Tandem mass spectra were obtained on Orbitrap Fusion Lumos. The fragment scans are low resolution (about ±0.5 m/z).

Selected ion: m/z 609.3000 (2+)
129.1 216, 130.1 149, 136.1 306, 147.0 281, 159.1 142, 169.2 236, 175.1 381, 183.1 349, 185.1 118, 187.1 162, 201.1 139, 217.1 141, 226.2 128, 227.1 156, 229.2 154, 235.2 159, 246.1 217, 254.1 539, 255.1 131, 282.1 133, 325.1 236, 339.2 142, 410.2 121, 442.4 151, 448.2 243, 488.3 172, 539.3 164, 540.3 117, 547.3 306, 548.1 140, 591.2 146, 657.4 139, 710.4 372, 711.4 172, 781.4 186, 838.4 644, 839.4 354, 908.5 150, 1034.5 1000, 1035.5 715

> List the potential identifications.
LS(+79.97)VGAYVSSVR, probability 99%

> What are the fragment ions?
136.1,immonium Y
175.1,y1
183.1,b2-H3PO4
282.1,b3-H3PO4
339.2,b4-H3PO4
410.2,b5-H3PO4
448.2,y4
547.3,y5
548.1,y5 M+1
710.4,y6
711.4,y6 M+1
781.4,y7
838.4,y8
839.4,y8 M+1